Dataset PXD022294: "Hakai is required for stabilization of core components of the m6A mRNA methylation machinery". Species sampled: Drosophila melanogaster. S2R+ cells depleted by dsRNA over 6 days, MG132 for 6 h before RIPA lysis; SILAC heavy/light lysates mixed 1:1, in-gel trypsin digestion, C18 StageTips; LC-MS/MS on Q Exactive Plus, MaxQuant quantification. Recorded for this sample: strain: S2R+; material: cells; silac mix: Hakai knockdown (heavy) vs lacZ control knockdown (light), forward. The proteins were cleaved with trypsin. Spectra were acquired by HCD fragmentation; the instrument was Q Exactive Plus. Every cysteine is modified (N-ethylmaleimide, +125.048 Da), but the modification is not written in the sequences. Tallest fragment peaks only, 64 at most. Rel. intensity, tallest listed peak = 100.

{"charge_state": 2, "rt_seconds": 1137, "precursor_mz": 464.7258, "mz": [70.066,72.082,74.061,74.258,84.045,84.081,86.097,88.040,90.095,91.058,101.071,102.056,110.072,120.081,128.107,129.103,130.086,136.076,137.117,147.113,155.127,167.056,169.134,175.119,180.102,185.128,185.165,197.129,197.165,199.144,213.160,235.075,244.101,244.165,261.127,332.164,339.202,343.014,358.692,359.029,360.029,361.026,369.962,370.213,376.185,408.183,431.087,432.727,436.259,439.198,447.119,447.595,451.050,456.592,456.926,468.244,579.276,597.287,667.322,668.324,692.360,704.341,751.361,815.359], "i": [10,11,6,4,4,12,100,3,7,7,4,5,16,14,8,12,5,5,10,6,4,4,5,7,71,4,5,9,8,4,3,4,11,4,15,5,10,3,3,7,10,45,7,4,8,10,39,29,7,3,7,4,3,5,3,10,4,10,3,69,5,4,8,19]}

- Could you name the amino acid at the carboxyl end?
  R, arginine.

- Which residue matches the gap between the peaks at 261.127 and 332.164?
  The gap comes to 71.037. The residue that fits is alanine (A), residue mass 71.037.

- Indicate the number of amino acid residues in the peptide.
  8 residues.

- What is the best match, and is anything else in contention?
  IM(ox)AEEGPR(+10) (0.99)

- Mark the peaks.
  y1 +R(+10) 185.128
y3 +GP 339.202
y4 +E 468.244
y5 +E 597.287
y6 +A 668.324
y7 +M(ox) 815.359
y7++ 408.183
b2 +IM(ox) 261.127
b3 +A 332.164
y5-H2O 579.276
y7-CH4SO 751.361
y7-CH4SO++ 376.185
b2-CH4SO 197.129
precursor-CH4SO++ 432.727
immonium P 70.066
immonium E-H2O 84.045
immonium L/I 86.097
immonium E 102.056

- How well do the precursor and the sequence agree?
  From the calculated m/z, 464.7252, an error of +1.2 ppm follows.

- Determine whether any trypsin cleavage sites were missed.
  None were missed.

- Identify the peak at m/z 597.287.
  At m/z 597.287 the ion is y5, which denotes the last 5 residues (EEGPR), charge 1+.